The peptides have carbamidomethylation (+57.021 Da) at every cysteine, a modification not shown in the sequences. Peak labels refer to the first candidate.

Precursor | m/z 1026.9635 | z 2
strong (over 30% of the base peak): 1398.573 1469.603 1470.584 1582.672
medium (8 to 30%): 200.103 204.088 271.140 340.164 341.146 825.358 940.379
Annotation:
825.358: y(8)
940.379: y(9)
1582.672: y(15)
200.103: b(2)
271.140: b(3)
340.164: b(4)-H2O
341.146: b(4)-NH3
Best hit: QAASLLADEDVDENSSSSSK
Estimated confidence: 0.90
Alternatives: none
Modified residues: none; Formula: C81H133N23O39; Calculated mass: 2051.9131 Da; Intensity explained: 44%; From protein: dynamin GTPase (LOC101256548, A0A3Q7IVH1); Position in protein: 16-35; Protein's organism: Solanum lycopersicum; Residues the ladder does not order: Q1-A2, S4-L5, L6-V11, E13-K20

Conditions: organism=Solanum lycopersicum. Sample conditions: strain: Micro-Tom; material: stamens from 10 mm floral buds. The digest was prepared with trypsin. MS used: Q Exactive.